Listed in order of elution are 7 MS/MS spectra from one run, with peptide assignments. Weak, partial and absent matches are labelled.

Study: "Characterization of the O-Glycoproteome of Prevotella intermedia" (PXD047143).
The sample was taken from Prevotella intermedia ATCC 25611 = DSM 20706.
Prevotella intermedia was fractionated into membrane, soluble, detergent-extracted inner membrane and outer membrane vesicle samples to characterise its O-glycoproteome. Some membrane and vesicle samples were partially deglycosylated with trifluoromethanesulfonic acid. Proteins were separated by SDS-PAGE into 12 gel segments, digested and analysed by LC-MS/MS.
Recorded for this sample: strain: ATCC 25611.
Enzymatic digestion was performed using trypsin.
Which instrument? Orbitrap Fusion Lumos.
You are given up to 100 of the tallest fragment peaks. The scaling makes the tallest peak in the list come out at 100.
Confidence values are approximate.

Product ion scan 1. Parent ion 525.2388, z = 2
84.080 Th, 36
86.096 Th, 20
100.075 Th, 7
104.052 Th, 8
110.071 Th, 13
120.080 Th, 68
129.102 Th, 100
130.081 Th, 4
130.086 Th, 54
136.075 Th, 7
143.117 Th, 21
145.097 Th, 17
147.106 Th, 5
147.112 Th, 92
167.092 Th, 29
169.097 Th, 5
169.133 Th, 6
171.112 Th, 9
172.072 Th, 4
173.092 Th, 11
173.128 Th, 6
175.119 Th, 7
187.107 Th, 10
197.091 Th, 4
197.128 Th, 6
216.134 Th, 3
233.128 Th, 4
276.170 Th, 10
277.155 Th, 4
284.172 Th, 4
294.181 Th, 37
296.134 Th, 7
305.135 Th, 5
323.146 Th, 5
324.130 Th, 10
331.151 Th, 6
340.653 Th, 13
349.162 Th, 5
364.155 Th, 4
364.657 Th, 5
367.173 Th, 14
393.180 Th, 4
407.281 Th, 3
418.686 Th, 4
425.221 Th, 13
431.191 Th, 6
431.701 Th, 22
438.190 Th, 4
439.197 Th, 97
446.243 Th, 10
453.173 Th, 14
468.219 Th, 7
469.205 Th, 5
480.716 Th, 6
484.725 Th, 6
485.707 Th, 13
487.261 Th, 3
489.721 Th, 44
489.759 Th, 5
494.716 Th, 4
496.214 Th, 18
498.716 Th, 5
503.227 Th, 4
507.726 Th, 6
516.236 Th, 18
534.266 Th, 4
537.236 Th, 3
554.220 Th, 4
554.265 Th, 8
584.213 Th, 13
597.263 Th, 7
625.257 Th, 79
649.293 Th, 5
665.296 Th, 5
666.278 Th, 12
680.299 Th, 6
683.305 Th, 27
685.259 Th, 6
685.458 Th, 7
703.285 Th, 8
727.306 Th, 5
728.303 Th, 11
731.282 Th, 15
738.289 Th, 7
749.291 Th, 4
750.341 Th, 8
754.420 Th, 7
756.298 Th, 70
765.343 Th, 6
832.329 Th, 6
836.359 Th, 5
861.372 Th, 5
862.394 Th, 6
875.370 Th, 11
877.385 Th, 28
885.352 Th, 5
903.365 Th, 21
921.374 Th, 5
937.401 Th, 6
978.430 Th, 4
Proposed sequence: ATH[Carbamidomethyl]EEMFK 75%
Annotation: {"y1-H2O": 129.102, "y6++": 439.197, "y1": 147.112, "b5": 625.257, "b6": 756.298, "imm(F)": 120.080, "y1-NH3": 130.086, "y7++": 489.721, "y2": 294.181, "imm(K-NH3)": 84.080, "y6": 877.385, "y5": 683.305, "b7": 903.365, "b4": 496.214, "precursor-H2O++": 516.236, "a2": 145.097, "b3": 367.173, "internal-H[Carbamidomethyl]EE": 453.173, "y3": 425.221, "imm(H)": 110.071, "internal-H[Carbamidomethyl]EEM": 584.213, "y5-NH3": 666.278, "b2": 173.092, "a7": 875.370, "a6": 728.303, "y2-H2O": 276.170, "internal-H[Carbamidomethyl]E": 324.130, "y4": 554.265, "imm(M)": 104.052, "a4": 468.219, "internal-TH[Carbamidomethyl]": 296.134, "a5": 597.263, "b6-H2O": 738.289, "y7-H2O++": 480.716, "y5-H2O": 665.296, "b3-H2O": 349.162, "b7-H2O": 885.352, "internal-TH[Carbamidomethyl]EE": 554.220, "y7": 978.430, "y2-NH3": 277.155, "y4-NH3": 537.236}

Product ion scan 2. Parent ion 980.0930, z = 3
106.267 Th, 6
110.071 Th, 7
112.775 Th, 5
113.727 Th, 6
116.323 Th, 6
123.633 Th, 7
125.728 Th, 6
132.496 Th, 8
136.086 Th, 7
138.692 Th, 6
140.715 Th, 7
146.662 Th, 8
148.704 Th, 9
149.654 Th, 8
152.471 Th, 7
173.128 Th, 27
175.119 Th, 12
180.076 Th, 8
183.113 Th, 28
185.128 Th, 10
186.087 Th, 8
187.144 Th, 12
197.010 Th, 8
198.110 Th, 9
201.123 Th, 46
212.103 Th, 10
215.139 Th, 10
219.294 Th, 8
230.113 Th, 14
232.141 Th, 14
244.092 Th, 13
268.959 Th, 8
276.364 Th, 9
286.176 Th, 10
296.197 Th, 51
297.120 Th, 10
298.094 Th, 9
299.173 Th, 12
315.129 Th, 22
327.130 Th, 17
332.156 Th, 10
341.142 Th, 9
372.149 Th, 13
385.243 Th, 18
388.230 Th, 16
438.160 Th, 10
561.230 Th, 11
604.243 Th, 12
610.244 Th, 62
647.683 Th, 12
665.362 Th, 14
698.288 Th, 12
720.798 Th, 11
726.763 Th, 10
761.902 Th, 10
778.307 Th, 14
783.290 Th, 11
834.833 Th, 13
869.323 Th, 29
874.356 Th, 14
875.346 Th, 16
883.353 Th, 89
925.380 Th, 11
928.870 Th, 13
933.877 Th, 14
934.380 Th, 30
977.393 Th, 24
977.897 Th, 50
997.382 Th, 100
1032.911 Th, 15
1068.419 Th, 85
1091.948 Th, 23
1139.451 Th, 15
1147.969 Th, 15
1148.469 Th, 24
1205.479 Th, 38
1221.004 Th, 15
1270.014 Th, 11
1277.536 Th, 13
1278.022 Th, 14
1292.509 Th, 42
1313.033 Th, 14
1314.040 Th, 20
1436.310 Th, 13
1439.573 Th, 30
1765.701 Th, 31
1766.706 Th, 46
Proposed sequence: not identified

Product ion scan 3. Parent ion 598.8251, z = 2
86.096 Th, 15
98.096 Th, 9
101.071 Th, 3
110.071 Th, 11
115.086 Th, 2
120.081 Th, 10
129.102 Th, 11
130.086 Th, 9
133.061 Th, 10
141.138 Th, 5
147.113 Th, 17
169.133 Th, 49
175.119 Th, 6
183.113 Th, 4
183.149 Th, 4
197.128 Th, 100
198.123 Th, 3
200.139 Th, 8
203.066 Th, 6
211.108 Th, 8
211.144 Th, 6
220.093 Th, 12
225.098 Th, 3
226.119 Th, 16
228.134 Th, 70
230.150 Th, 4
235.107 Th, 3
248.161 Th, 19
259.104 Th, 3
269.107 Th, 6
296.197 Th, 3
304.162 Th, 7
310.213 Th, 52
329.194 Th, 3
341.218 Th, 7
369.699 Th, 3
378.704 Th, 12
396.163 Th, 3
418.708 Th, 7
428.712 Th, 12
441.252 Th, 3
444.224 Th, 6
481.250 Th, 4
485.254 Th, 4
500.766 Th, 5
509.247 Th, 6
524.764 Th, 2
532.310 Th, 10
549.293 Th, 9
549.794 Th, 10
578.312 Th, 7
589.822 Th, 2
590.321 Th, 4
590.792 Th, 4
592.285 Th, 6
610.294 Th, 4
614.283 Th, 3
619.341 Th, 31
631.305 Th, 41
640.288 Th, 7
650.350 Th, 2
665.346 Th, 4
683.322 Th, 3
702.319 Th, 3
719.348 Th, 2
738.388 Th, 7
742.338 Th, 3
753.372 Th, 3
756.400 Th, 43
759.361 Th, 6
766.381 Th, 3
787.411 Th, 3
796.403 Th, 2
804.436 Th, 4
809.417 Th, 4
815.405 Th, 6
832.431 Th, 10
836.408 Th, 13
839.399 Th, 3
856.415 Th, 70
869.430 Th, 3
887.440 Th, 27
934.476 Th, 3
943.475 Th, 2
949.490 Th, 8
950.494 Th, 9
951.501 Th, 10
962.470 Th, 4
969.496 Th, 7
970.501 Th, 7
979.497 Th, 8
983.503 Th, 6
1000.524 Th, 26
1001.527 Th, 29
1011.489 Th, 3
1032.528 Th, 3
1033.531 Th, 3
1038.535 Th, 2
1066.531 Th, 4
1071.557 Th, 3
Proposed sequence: [Delta:H(2)C(2)]-VALMHSGNLTK 85%
Annotation: {"b2": 197.128, "internal-NL": 228.134, "b3": 310.213, "a2": 169.133, "y7": 756.400, "y6": 619.341, "y9 iso1": 1001.527, "y8": 887.440, "y9": 1000.524, "y2": 248.161, "y1": 147.113, "imm(L/I)": 86.096, "b8": 836.408, "y7++": 378.704, "y1-H2O": 129.102, "imm(H)": 110.071, "y5": 532.310, "b9 iso2": 951.501, "a1": 98.096, "b9 iso1": 950.494, "y1-NH3": 130.086, "b9": 949.490, "internal-NL-CO": 200.139, "y7-H2O": 738.388, "b5": 578.312, "b8++": 418.708, "y8++": 444.224, "y9-NH3": 983.503, "internal-MH": 269.107, "y9++": 500.766, "b6": 665.346, "y2-H2O": 230.150, "b10-H2O iso1": 1033.531, "b10-H2O": 1032.528, "y8-H2O": 869.430, "b4": 441.252, "y7-H2O++": 369.699, "internal-HSGN": 396.163, "internal-HS": 225.098, "internal-SGN": 259.104, "y10": 1071.557, "precursor-H2O++": 589.822}

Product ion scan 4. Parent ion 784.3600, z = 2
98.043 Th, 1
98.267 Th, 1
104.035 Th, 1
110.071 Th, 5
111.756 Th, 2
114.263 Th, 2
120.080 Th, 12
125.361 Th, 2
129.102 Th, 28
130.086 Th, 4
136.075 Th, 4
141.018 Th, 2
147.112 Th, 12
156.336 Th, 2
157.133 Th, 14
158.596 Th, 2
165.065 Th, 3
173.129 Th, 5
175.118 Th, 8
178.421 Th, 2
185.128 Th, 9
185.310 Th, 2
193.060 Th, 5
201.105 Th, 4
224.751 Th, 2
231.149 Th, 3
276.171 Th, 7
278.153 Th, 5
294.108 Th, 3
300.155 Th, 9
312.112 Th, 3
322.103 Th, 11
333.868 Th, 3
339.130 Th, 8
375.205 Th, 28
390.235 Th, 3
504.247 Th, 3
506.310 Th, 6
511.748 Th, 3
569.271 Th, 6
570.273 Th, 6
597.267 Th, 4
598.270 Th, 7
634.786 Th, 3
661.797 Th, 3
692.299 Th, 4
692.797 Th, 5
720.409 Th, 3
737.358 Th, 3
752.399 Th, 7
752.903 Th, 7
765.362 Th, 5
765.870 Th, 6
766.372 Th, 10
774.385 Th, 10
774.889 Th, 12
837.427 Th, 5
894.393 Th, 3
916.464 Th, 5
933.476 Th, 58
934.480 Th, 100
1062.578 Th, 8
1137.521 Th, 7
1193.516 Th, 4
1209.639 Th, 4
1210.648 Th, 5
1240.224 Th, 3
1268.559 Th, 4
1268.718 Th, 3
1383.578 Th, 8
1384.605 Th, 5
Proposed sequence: ALDMDKQ[Deamidated]NFEPMK 90% or ALDMDKQN[Deamidated]FEPMK 5%
Annotation, taking the likeliest candidate: {"y1-H2O": 129.102, "y3": 375.205, "a2": 157.133, "imm(F)": 120.080, "y1": 147.112, "b2": 185.128, "b3": 300.155, "y11": 1383.578, "y9": 1137.521, "y9++": 569.271, "y2": 278.153, "y6": 765.362, "y11++ iso1": 692.797, "b10++": 597.267, "y10": 1268.559, "y11++": 692.299, "b10": 1193.516, "y1-NH3": 130.086, "y4": 504.247, "y7": 894.393, "y10++": 634.786, "y8++": 511.748}

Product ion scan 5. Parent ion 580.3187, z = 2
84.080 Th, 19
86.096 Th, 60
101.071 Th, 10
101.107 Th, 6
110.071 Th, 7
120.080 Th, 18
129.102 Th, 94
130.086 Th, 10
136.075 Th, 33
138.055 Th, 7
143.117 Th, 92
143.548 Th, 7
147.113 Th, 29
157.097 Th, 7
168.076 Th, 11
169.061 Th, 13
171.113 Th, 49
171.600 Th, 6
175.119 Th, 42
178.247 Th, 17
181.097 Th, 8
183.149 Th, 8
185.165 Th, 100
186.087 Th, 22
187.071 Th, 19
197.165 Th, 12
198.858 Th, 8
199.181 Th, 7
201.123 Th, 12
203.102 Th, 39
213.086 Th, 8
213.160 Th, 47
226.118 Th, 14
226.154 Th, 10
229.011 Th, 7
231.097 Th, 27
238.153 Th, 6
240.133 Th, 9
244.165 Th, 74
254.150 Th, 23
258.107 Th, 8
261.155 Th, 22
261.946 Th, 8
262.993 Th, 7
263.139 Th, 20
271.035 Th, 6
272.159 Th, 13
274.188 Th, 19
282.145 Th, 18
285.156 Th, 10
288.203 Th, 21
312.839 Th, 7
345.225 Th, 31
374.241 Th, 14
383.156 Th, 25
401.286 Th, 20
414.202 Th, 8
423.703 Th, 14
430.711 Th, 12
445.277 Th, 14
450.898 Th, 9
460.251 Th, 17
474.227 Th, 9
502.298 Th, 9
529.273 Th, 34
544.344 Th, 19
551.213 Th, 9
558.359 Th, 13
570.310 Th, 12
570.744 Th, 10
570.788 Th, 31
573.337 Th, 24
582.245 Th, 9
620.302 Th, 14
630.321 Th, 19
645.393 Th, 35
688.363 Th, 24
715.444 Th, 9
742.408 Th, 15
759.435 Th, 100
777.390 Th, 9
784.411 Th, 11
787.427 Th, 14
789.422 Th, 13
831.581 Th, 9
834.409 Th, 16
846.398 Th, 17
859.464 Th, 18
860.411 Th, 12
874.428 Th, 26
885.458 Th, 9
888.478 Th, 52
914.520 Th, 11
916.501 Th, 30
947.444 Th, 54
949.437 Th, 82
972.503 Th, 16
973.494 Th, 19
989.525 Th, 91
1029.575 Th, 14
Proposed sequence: GITENTE[Methyl]LIR 90%
Annotation: {"y6": 759.435, "a2": 143.117, "y8": 989.525, "a3": 244.165, "imm(L/I)": 86.096, "y7": 888.478, "b2": 171.113, "y1": 175.119, "y5": 645.393, "b3-H2O": 254.150, "y2": 288.203, "y3": 401.286, "y4": 544.344, "y8-NH3": 972.503, "y6-NH3": 742.408, "b3": 272.159}

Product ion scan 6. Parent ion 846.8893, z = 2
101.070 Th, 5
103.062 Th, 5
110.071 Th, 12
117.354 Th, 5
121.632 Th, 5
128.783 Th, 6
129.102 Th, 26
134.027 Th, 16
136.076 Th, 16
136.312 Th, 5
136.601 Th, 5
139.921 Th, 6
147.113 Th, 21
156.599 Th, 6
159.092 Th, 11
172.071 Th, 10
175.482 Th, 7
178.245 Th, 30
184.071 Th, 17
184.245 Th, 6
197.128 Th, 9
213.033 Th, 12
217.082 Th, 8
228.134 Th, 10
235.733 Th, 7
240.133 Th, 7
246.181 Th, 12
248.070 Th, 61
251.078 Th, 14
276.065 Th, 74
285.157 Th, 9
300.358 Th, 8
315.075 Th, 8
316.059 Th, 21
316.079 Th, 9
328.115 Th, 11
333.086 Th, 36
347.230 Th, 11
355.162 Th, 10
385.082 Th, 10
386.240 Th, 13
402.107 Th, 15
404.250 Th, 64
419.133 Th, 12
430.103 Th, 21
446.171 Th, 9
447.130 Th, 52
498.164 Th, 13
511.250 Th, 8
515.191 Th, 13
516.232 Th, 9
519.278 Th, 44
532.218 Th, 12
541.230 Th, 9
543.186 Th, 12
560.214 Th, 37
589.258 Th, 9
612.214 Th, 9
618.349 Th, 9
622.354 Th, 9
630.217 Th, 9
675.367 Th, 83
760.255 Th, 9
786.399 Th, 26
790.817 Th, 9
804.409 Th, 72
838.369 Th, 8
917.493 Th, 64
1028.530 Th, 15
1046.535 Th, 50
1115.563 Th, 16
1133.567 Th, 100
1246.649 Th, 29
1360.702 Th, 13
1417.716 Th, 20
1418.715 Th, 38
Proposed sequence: N[Deamidated]C[Carbamidomethyl]GNLSEIEGVDGTVK 99%
Annotation: {"y11": 1133.567, "y7": 675.367, "b2": 276.065, "y8": 804.409, "y9": 917.493, "y4": 404.250, "a2": 248.070, "b4": 447.130, "y10": 1046.535, "y5": 519.278, "b5": 560.214, "b3": 333.086, "y12": 1246.649, "y8-H2O": 786.399, "y1-H2O": 129.102, "y1": 147.113, "b3-NH3": 316.059, "b4-NH3": 430.103, "y14": 1417.716, "y11-H2O": 1115.563, "y10-H2O": 1028.530, "y4-H2O": 386.240, "y13": 1360.702, "y2": 246.181, "b5-NH3": 543.186, "a4": 419.133, "a5": 532.218, "y3": 347.230, "internal-NL": 228.134, "internal-GN": 172.071, "y6": 618.349, "b6-NH3": 630.217, "internal-GNL": 285.157, "internal-SE": 217.082, "b3-H2O": 315.075}

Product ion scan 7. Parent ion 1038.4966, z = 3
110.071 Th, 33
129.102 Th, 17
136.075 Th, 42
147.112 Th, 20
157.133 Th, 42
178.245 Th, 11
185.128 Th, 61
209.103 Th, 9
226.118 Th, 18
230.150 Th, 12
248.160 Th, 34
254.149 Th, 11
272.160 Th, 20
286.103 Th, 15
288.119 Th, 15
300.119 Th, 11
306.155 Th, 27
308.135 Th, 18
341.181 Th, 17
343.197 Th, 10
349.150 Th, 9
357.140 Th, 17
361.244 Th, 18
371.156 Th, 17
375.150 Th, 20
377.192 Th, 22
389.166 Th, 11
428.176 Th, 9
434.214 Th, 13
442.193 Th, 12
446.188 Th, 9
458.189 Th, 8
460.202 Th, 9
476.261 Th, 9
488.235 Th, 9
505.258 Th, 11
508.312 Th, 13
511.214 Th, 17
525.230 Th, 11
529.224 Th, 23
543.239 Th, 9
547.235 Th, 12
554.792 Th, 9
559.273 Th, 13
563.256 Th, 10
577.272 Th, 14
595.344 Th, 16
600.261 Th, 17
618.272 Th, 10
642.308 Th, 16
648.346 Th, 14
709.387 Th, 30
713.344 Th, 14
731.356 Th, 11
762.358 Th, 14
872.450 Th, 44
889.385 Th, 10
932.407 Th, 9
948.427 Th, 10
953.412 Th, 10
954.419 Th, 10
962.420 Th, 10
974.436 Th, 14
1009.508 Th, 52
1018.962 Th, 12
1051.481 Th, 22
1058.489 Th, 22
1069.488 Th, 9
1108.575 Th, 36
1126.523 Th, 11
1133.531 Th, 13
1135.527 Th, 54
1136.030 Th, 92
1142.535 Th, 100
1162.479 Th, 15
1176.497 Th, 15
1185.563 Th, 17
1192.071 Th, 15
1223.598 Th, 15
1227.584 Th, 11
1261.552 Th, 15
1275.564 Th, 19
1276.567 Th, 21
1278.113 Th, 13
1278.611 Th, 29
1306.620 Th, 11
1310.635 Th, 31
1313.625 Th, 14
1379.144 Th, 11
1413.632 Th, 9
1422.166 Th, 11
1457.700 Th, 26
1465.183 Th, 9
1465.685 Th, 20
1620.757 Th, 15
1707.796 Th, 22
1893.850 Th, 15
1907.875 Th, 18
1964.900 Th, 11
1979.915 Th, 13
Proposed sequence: IASSEATAVPAHAGE[Methyl]SYFSDVHYNSFITK 60%
Annotation: {"y20++": 1142.535, "b2": 185.128, "y8": 1009.508, "y7": 872.450, "a2": 157.133, "imm(Y)": 136.075, "y9": 1108.575, "y2": 248.160, "imm(H)": 110.071, "y11": 1310.635, "y6": 709.387, "y23++ iso1": 1278.611, "internal-PAH": 306.155, "y12": 1457.700, "internal-PAHA": 377.192, "y14": 1707.796, "y18++": 1058.489, "y27++ iso1": 1465.685, "internal-ASSE": 375.150, "b3": 272.160, "y1": 147.112, "y3": 361.244, "y16": 1907.875, "y1-H2O": 129.102, "b4-H2O": 341.181, "y5": 595.344, "b7-H2O": 642.308, "y10": 1223.598, "y13": 1620.757, "y21++": 1192.071, "internal-SEA": 288.119, "b8-H2O": 713.344, "y24++": 1313.625, "internal-PAHAGE[Methyl]": 577.272, "b6": 559.273, "y4": 508.312, "y20-H2O++": 1133.531, "internal-PAHAG": 434.214, "y23++": 1278.113, "y2-H2O": 230.150, "y22++": 1227.584, "b8": 731.356, "b3-H2O": 254.149, "internal-SEAT": 389.166, "y8++": 505.258, "internal-ATAV": 343.197, "internal-AH": 209.103, "y27++": 1465.183, "y9++": 554.792, "b5": 488.235, "internal-NSF": 349.150}